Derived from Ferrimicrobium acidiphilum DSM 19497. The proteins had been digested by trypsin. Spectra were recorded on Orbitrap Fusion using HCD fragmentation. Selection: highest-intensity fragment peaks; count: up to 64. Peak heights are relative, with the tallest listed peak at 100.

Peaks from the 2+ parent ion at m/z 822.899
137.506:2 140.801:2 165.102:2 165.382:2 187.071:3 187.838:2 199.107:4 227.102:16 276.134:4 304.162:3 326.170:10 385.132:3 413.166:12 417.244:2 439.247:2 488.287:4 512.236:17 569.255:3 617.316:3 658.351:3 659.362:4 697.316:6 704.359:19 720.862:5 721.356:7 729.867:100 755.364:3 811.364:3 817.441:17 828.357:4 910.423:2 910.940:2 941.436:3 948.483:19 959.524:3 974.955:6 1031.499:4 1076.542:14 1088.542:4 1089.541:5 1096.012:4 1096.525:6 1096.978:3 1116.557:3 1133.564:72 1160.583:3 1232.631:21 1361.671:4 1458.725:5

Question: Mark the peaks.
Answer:
304.16 → y2
417.24 → y3
488.29 → y4
704.36 → y6
817.44 → y7
948.48 → y8
1076.54 → y9
1133.56 → y10
1232.63 → y11
1361.67 → y12
1458.73 → y13
729.87 → y13++
187.07 → b2
413.17 → b4
512.24 → b5
569.26 → b6
697.32 → b7
828.36 → b8
941.44 → b9
720.86 → y13-H2O++
721.36 → y13-NH3++
199.11 → internal-PE-CO
227.10 → internal-PE
326.17 → internal-PEV

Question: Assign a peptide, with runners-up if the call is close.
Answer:
1. ADPEVGQMISEAIER	confident

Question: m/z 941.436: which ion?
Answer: The ion observed at m/z 941.436 is b9. It represents the first 9 residues (ADPEVGQMI), charge 1+.